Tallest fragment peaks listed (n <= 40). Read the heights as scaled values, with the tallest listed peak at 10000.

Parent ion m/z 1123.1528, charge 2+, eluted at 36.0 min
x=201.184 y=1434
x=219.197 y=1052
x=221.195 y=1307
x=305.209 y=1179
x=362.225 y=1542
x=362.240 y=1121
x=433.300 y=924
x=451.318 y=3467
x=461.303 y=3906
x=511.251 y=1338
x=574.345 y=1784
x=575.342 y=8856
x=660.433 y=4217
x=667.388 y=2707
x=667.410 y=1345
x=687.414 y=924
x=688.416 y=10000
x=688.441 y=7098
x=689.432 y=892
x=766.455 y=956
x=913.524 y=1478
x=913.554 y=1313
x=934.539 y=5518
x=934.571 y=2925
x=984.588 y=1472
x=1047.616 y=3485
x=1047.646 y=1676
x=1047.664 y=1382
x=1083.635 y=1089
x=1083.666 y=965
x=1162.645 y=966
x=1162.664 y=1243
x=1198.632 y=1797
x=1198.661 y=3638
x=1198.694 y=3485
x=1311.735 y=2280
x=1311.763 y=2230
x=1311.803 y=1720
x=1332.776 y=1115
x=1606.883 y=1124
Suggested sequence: (itraq8)-GVNLPGAAVDLPAVSEK(itraq8)
Reliability: 99%
Formula: C86[13C]14H169N25[15N]2O30; Bonds covered: 12 of 16; Organism: Felis catus; Precursor neutral mass: 2244.291 Da
Ions assigned: 451.318 y(1) | 667.388 y(3) | 766.455 y(4) | 934.539 y(6) | 1047.646 y(7) | 1162.664 y(8) | 1332.776 y(10) | 362.240 b(1) | 461.303 b(2) | 575.342 b(3) | 688.441 b(4) | 913.554 b(7) | 984.588 b(8) | 1083.635 b(9) | 1198.661 b(10) | 1311.763 b(11) | 433.300 a(2) | 660.433 a(4) | 511.251 internal PGAAVD

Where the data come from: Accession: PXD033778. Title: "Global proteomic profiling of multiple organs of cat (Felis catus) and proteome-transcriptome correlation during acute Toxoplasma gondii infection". This one is from Felis catus. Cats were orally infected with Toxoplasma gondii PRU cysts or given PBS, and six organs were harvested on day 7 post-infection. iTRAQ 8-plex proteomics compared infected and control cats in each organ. The digesting enzyme was trypsin. The peptides were measured on TripleTOF 5600.